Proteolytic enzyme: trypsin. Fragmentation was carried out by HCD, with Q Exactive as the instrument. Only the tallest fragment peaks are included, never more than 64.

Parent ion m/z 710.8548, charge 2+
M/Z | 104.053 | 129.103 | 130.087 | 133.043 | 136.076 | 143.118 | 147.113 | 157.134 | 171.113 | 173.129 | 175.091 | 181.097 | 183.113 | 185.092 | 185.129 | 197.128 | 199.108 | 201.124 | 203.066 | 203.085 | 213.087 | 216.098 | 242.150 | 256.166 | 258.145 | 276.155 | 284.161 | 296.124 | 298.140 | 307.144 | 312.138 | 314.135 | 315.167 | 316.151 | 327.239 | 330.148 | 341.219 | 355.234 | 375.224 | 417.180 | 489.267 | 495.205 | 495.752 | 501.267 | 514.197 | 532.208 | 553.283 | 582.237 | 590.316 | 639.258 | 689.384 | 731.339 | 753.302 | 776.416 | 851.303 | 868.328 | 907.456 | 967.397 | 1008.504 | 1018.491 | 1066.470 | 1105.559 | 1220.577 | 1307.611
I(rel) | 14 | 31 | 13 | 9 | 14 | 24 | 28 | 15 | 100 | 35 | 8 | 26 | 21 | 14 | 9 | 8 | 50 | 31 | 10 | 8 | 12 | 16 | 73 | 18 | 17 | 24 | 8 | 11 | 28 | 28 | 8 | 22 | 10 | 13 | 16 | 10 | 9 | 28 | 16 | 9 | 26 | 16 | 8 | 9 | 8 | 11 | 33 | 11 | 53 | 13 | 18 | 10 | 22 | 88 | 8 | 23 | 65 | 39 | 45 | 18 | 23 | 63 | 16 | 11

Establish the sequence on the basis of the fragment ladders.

Converting the precursor at m/z 710.8548 (2+) to neutral mass gives 1419.695 Da.

Reading the y ions from the C-terminus, with water plus a proton (19.018) as the start:
y1 147.113: +128.095 = K
y2 276.155: +129.042 = E
y3 375.224: +99.069 = V
y4 489.267: +114.043 = N
y5 590.316: +101.049 = T
y6 689.384: +99.068 = V
y7 776.416: +87.032 = S
y8 907.456: +131.040 = M
y9 1008.504: +101.048 = T
y10 1105.559: +97.055 = P
y11 1220.577: +115.018 = D
y12 1307.611: +87.034 = S
The gap from the last y ion to the whole peptide (MH+) is 113.09, which corresponds to L/I

From a start of one proton (1.007), the b ions read from the N-terminal end:
b2 201.124: +200.117 = possibly L/I + S, or T + V
b3 316.151: +115.027 = D

The peptide assignment is ISDPTMSVTNVEK, for which the calculated mass is 1419.692 Da. The mass differences alone cannot distinguish L from I.

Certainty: very high, 99%
Fragment ions: 147.113 = y1 | 276.155 = y2 | 375.224 = y3 | 489.267 = y4 | 590.316 = y5 | 689.384 = y6 | 776.416 = y7 | 907.456 = y8 | 1008.504 = y9 | 1105.559 = y10 | 553.283 = y10 2+ | 1220.577 = y11 | 1307.611 = y12 | 201.124 = b2 | 316.151 = b3 | 129.103 = y1-H2O | 130.087 = y1-NH3 | 258.145 = y2-H2O | 495.752 = y9-H2O 2+ | 183.113 = b2-H2O | 298.140 = b3-H2O | 173.129 = a2 | 171.113 = PT-CO internal | 181.097 = PT-H2O internal | 185.092 = DP-CO internal | 199.108 = PT internal | 203.066 = SD internal | 213.087 = DP internal | 216.098 = TN internal | 296.124 = DPT-H2O internal | 312.138 = PTM-H2O internal | 314.135 = DPT internal | 315.167 = VTN internal | 330.148 = PTM internal | 417.180 = PTMS internal | 104.053 = M immonium